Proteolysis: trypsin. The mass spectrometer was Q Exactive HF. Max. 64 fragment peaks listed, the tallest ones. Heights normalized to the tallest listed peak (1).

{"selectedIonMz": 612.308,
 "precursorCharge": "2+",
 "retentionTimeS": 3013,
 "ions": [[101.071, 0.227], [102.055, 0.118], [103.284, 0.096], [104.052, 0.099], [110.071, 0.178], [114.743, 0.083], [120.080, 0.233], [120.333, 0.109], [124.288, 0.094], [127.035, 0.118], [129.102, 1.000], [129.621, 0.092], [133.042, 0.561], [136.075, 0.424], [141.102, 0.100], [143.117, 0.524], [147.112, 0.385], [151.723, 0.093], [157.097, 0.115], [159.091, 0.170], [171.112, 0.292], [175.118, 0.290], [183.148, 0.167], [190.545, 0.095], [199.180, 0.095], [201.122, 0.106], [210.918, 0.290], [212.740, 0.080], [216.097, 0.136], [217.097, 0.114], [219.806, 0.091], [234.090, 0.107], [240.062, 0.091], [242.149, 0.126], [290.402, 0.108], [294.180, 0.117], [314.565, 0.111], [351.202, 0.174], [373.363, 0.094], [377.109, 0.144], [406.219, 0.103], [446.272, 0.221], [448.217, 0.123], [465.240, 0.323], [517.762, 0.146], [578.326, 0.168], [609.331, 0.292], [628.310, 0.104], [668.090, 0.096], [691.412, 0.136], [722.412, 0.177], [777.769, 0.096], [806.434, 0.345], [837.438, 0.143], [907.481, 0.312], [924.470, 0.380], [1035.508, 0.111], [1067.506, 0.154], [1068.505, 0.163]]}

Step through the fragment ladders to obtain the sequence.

The precursor m/z of 612.308 at charge 2+ translates to a neutral mass of 1222.601 Da.

The y ladder begins at 19.018 (water plus a proton) and is read from the C-terminus:
y1 147.112: +128.094 = K
y2 294.180: +147.068 = F
y3 351.202: +57.022 = G
y4 465.240: +114.038 = N
y5 578.326: +113.086 = L/I
y6 691.412: +113.086 = L/I
y7 806.434: +115.022 = D
y8 907.481: +101.047 = T
y9 1067.506: +160.025 = C(+57.02)
From the end of the y ladder to the whole peptide (MH+): 156.10 = possibly R, or G + V (order not shown)

From these steps alone: <gap 156.10>C(cam)TDLLNGFK. Leu and Ile weigh the same, so both are written L.

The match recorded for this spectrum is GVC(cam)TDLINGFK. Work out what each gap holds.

Gap 156.10 -> GV (156.090)
Peptide mass: 1222.602 Da (calculated).

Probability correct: 99%
Peak annotations: 120.080: imm. F; 129.102: a2; 133.042: imm. C(cam); 147.112: y1; 157.097: b2; 294.180: y2; 351.202: y3; 377.109: int(C(cam)TD); 448.217: y4-NH3; 465.240: y4; 578.326: y5; 691.412: y6; 806.434: y7; 907.481: y8; 1067.506: y9; 1068.505: y9 13C